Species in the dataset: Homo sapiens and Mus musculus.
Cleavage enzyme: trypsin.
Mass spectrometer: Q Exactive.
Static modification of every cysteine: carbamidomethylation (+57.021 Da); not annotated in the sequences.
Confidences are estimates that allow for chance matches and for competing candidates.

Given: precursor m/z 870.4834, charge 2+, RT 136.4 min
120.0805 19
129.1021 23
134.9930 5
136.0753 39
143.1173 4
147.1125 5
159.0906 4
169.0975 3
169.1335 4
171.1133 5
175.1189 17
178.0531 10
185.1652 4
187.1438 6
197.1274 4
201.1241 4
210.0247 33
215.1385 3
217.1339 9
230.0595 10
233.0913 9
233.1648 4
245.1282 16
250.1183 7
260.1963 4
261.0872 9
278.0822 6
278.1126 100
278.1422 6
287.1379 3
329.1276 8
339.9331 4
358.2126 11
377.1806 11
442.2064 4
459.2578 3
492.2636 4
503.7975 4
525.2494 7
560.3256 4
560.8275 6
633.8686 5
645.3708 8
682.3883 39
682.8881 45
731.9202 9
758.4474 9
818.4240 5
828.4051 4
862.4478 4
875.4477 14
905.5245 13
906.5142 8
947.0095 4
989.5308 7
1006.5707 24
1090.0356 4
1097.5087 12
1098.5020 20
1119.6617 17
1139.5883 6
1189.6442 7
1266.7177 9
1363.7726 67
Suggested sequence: YNVPFLTFINKLDR
Confidence: 90%
Mass error: +6.7 ppm
Explained intensity: 68%
Observed mass: 1738.952 Da
Order taken from the database: Y1-N2, N10-D13
Peak labels: immonium F = 120.08, immonium Y = 136.08, VP-CO internal = 169.13, y1 = 175.12, LT-CO internal = 187.14, VP internal = 197.13, LT internal = 215.14, PF-CO internal = 217.13, PF internal = 245.13, a2 = 250.12, b2-NH3 = 261.09, b2 = 278.11, PFL internal = 358.21, b3 = 377.18, PFLT internal = 459.26, y8++ = 503.80, y9++ = 560.33, y9++ isotope = 560.83, y10++ = 633.87, y5 = 645.37, y11++ = 682.39, y11++ isotope = 682.89, y12++ = 731.92, y6 = 758.45, b7-NH3 = 818.42, y7 = 905.52, y8-NH3 = 989.53, y8 = 1006.57, y9 = 1119.66, y10 = 1266.72, y11 = 1363.77